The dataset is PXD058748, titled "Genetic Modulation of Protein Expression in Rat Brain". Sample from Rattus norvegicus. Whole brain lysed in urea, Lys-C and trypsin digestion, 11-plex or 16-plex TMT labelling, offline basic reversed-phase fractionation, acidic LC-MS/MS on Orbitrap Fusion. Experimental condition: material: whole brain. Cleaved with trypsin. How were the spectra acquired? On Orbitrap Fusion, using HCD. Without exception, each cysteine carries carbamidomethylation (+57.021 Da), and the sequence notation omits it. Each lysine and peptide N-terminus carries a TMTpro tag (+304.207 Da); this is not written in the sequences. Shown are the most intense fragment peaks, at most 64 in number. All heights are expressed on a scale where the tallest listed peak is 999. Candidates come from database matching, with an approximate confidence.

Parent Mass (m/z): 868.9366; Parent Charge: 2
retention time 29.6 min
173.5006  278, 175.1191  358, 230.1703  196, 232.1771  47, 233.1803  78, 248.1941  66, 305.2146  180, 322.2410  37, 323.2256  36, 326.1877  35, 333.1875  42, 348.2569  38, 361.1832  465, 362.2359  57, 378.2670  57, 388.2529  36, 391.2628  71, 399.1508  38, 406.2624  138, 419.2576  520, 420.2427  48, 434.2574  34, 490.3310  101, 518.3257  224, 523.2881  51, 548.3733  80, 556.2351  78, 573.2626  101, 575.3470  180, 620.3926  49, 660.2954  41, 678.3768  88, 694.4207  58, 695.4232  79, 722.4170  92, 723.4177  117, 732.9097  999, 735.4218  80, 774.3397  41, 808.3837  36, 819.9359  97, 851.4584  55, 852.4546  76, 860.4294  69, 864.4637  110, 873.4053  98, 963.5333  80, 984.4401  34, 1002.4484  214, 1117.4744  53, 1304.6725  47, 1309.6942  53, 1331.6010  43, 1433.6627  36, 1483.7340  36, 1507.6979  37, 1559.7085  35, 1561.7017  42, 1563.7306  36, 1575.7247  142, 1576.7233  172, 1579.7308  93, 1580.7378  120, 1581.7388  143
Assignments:
175.1191	y1
361.1832	y3
573.2626	y5
660.2954	y6
774.3397	y7
873.4053	y8
1002.4484	y9
1117.4744	y10
1331.6010	y12
406.2624	b1
620.3926	b3
735.4218	b4
864.4637	b5
963.5333	b6
556.2351	y5-NH3
984.4401	y9-H2O
378.2670	a1
860.4294	precursor-NH3(2+)
399.1508	internal-PDAD
305.2146	cleaved tag
Sequences that fit: {"TLTDEVNSPDADR": "99%"}
Modified residues: only the fixed ones; Theoretical neutral mass: 1735.8549 Da; Share of listed intensity explained: 32%; Backbone bonds with an ion: 9 of 12